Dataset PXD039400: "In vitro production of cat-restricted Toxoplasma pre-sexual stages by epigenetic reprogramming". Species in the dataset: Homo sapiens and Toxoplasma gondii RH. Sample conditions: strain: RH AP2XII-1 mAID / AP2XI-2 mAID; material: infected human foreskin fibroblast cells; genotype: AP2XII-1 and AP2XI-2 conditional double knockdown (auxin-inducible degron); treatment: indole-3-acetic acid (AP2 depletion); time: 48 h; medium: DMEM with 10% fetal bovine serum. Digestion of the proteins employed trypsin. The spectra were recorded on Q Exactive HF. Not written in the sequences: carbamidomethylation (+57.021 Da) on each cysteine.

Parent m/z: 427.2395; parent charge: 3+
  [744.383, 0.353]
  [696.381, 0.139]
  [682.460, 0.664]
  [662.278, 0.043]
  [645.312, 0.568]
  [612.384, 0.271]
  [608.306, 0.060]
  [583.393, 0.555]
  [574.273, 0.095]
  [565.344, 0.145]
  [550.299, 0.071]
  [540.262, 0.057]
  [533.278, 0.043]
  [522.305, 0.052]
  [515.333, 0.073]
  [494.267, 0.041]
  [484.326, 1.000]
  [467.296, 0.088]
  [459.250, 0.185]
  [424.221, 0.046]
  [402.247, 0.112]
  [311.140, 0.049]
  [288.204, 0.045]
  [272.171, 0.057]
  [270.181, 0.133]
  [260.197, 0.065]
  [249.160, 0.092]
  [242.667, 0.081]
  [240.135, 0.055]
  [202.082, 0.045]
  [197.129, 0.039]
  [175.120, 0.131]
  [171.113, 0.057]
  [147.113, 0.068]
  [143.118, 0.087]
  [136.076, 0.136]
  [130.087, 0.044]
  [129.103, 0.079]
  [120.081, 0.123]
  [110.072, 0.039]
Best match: GAPDVVEPLLNR
Conf.: good, 90%
Calculated monoisotopic mass: 1278.6932 Da
Error: +2.7 ppm
Matched intensity: 10%
Cleavages seen: 4 of 11
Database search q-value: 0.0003
Observed mass: 1278.697 Da
Residues whose order the peaks leave open: G1-E7, L10-N11
Peak assignments:
- y1+, 175.120
- y3+, 402.247
- y4+, 515.333
- y5+, 612.384
Another precursor seems to contribute: GLVVPVIR, 2+, precursor 426.79. Ions: b2+ 171.113, b3+ 270.181, y2+ 288.204, y4+ 484.326, y5+ 583.393, y6+ 682.460